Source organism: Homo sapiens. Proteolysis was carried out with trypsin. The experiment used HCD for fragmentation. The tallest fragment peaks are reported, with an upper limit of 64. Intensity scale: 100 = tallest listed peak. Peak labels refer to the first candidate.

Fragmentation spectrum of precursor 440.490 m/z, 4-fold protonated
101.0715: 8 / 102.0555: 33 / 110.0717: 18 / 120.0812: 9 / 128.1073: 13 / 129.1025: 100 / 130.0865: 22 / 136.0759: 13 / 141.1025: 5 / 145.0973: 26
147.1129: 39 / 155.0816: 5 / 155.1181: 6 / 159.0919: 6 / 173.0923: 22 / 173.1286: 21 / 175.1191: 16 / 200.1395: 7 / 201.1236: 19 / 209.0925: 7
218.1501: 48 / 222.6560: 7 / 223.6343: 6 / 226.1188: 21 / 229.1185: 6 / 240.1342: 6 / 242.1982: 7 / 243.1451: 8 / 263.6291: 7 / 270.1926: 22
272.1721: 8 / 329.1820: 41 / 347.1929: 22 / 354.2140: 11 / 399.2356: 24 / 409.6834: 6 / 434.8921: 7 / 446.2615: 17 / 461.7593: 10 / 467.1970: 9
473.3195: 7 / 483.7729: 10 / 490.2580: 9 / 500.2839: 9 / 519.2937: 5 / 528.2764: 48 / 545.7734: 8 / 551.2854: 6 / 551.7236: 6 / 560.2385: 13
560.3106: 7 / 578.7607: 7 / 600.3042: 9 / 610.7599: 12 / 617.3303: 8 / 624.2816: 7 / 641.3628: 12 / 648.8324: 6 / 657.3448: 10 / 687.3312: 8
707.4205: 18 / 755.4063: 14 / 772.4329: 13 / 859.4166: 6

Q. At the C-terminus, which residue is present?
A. K = lysine.

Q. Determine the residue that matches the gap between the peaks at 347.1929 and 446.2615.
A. gap=99.0686; residue=valine (V); residue mass=99.0684

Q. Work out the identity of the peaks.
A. 102.0555 [imm. E], 129.1025 [y1-H2O+], 130.0865 [y1-NH3+], 145.0973 [int TA-CO], 147.1129 [y1+], 155.0816 [int TA-H2O], 173.0923 [int TA], 200.1395 [y2-H2O+], 201.1236 [y2-NH3+], 218.1501 [y2+], 223.6343 [y4++], 229.1185 [int VE], 242.1982 [a2+], 243.1451 [int NK], 270.1926 [b2+], 329.1820 [y3-H2O+], 347.1929 [y3+], 399.2356 [b3+], 446.2615 [y4+], 483.7729 [b8-H2O++], 500.2839 [a4+], 519.2937 [b9-H2O++], 528.2764 [b4+], 551.2854 [y11-NH3++], 600.3042 [y6-NH3+], 617.3303 [y6+], 641.3628 [b5+], 648.8324 [b12-NH3++], 657.3448 [b12++], 687.3312 [y7-NH3+], 755.4063 [b6+], 859.4166 [y9-NH3+]

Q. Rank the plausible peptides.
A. RIEELNKTASGNVEAK - high